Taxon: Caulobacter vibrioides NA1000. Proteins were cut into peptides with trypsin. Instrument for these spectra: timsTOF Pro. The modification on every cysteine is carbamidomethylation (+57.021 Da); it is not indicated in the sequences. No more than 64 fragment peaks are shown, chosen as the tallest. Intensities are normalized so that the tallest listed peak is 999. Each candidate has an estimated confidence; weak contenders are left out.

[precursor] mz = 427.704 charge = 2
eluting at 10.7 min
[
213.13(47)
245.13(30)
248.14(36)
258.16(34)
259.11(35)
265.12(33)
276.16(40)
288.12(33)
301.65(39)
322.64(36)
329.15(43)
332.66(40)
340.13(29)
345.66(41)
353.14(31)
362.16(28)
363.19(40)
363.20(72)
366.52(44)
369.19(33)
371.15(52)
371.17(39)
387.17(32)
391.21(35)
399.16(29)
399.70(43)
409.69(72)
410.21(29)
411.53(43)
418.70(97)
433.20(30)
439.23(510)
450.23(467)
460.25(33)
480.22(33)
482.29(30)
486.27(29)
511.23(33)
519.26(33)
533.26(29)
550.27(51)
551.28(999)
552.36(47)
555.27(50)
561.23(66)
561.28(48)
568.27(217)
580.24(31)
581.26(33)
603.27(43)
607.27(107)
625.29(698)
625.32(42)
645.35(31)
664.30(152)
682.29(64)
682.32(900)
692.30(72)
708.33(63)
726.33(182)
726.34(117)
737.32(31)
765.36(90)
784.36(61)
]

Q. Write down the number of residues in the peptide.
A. Its length is 8 residues.

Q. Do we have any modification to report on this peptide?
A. The answer is no.

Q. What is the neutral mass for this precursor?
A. Evaluating 2 × (m/z − 1.00728) gives 853.393 Da.

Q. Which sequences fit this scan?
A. ATMTSSTR - 85%; alternatively QTGEYTR - 5%
Different peptides fit this precursor.

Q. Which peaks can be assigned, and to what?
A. 363.20 is y3, 450.23 is y4, 551.28 is y5, 682.32 is y6, 258.16 is y2-H2O, 433.20 is y4-NH3, 664.30 is y6-H2O, 332.66 is y6-H2O++, 765.36 is y7-H2O, 387.17 is b4-H2O, 561.23 is b6-H2O, 418.70 is p-H2O++

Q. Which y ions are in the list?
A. y3, y4, y5 and y6.

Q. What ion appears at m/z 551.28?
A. What appears at m/z 551.28 is y5, namely the last 5 residues (TSSTR), charge 1+.